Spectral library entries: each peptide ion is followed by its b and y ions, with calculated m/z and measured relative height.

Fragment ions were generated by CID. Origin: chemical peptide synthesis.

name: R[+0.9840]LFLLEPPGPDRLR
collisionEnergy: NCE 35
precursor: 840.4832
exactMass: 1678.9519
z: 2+
mzs: [1505.848, 1409.790, 1392.763, 1236.662, 1149.637, 1036.553, 907.511, 810.458, 773.456, 761.941, 753.427, 713.405, 705.399, 696.885, 656.384, 644.413, 631.864, 518.780, 512.795, 454.259, 444.304, 418.245, 405.733, 288.203]
intensities: [40, 20, 30, 20, 10, 30, 999, 529, 90, 380, 20, 40, 80, 30, 10, 30, 20, 10, 10, 220, 160, 30, 20, 30]
ann: ["b13", "y12", "b12", "b11", "y10", "y9", "y8", "y7", "b6", "y13(2+)", "b13(2+)", "y6", "y12(2+)", "b12(2+)", "y5", "b5", "y11(2+)", "y9(2+)", "b9(2+)", "y8(2+)", "y3", "b3", "y7(2+)", "y2"]

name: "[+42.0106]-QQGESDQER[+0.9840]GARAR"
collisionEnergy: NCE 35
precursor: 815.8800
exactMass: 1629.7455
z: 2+
mzs: [1456.641, 1385.604, 1332.625, 1229.503, 1158.466, 1101.444, 944.502, 730.845, 728.824, 687.401, 638.305, 615.255, 573.784, 572.231, 551.226, 530.316, 485.199, 473.294, 402.257, 356.156, 246.156]
intensities: [120, 10, 40, 70, 20, 90, 40, 100, 70, 110, 30, 70, 589, 90, 10, 20, 60, 999, 40, 30, 150]
ann: ["b13", "b12", "y12", "b11", "b10", "b9", "y8", "y13(2+)", "b13(2+)", "y6", "y11(2+)", "b11(2+)", "y10(2+)", "b5", "b9(2+)", "y5", "b4", "y4", "y3", "b3", "y2"]

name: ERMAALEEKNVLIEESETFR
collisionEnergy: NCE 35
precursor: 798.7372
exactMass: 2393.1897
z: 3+
mzs: [1464.769, 1336.674, 1271.641, 1222.631, 1172.573, 1133.081, 1123.563, 1110.546, 1058.530, 1055.030, 1037.012, 1010.479, 989.510, 986.488, 953.991, 930.435, 921.967, 897.395, 878.451, 861.931, 813.930, 801.392, 768.352, 749.408, 732.888, 692.866, 672.350, 668.841, 639.310, 636.324, 586.790, 559.266, 552.278, 529.769, 505.743, 488.229, 423.235, 417.191, 401.200, 384.680, 322.187, 286.151, 244.618]
intensities: [20, 230, 50, 270, 40, 20, 949, 50, 350, 60, 50, 999, 60, 100, 20, 440, 120, 979, 130, 30, 90, 60, 559, 340, 110, 240, 360, 60, 290, 390, 230, 190, 110, 70, 20, 90, 80, 30, 20, 20, 20, 20, 50]
ann: ["y12", "y11", "b11", "y10", "b10", "y19(2+)", "y9", "b19(2+)", "b9", "y18(2+)", "b18(2+)", "y8", "y17(2+)", "b17(2+)", "y16(2+)", "b8", "b16(2+)", "y7", "b15(2+)", "y14(2+)", "b14(2+)", "b7", "y6", "b13(2+)", "y12(2+)", "b12(2+)", "b6", "y11(2+)", "y5", "b11(2+)", "b10(2+)", "b5", "y4", "b9(2+)", "y8(2+)", "b4", "y3", "b3", "b7(2+)", "y6(2+)", "y2", "b2", "b4(2+)"]

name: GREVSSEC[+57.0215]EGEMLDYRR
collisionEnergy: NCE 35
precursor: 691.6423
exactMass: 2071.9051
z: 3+
mzs: [1742.700, 1579.636, 1544.647, 1464.609, 1351.525, 1220.485, 1168.542, 1091.442, 1039.499, 1034.421, 1008.449, 982.477, 949.904, 930.399, 905.378, 871.853, 865.877, 853.435, 816.343, 790.322, 772.827, 745.348, 729.311, 722.394, 676.266, 664.790, 616.305, 610.746, 609.310, 584.774, 546.225, 529.273, 520.253, 517.714, 494.283, 491.742, 453.193, 442.241, 427.221, 373.177, 361.701, 343.172, 331.220, 308.656, 305.159, 265.140, 247.645, 214.130]
intensities: [20, 649, 10, 10, 80, 290, 20, 120, 50, 440, 30, 10, 559, 649, 140, 40, 360, 70, 569, 30, 130, 450, 50, 60, 170, 989, 210, 60, 140, 100, 60, 110, 999, 30, 180, 50, 20, 70, 579, 40, 60, 50, 20, 20, 50, 10, 749, 40]
ann: ["b15", "b14", "y12", "b13", "b12", "b11", "y9", "b10", "y8", "b9", "y16(2+)", "y7", "b16(2+)", "y15(2+)", "b8", "b15(2+)", "y14(2+)", "y6", "y13(2+)", "b14(2+)", "y12(2+)", "b7", "y11(2+)", "y5", "b12(2+)", "y10(2+)", "b6", "b11(2+)", "y4", "y9(2+)", "b10(2+)", "b5", "y8(2+)", "b9(2+)", "y3", "y7(2+)", "b8(2+)", "b4", "y6(2+)", "b7(2+)", "y5(2+)", "b3", "y2", "b6(2+)", "y4(2+)", "b5(2+)", "y3(2+)", "b2"]

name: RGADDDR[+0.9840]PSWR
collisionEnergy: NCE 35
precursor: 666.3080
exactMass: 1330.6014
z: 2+
mzs: [1157.497, 932.422, 817.395, 787.333, 702.368, 630.248, 588.257, 559.747, 545.283, 515.221, 448.230, 400.194, 285.167, 258.114]
intensities: [20, 160, 140, 60, 500, 999, 20, 10, 140, 300, 10, 400, 10, 10]
ann: ["b10", "y7", "y6", "b7", "y5", "b6", "y10(2+)", "y9(2+)", "y4", "b5", "y3", "b4", "b3", "b5(2+)"]

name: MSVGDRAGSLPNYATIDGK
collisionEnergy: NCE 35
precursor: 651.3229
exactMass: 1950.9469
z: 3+
mzs: [978.489, 974.472, 910.961, 903.428, 881.436, 874.917, 867.444, 861.388, 817.910, 789.400, 774.356, 767.393, 760.862, 731.886, 717.335, 710.338, 674.819, 618.317, 604.330, 593.288, 546.290, 536.266, 533.293, 490.197, 487.740, 441.222, 432.245, 431.198, 375.170, 319.161, 219.080, 204.134]
intensities: [320, 440, 380, 40, 50, 70, 500, 40, 410, 30, 20, 90, 20, 30, 10, 40, 50, 20, 150, 50, 50, 30, 70, 999, 110, 10, 30, 20, 20, 60, 30, 30]
ann: ["y9", "b10", "y18(2+)", "b18(2+)", "y8", "b17(2+)", "y17(2+)", "b9", "y16(2+)", "y15(2+)", "b8", "y7", "b15(2+)", "y14(2+)", "b7", "b14(2+)", "b13(2+)", "y12(2+)", "y6", "b12(2+)", "y10(2+)", "b11(2+)", "y5", "b5", "b10(2+)", "y8(2+)", "y4", "b9(2+)", "b4", "y3", "b2", "y2"]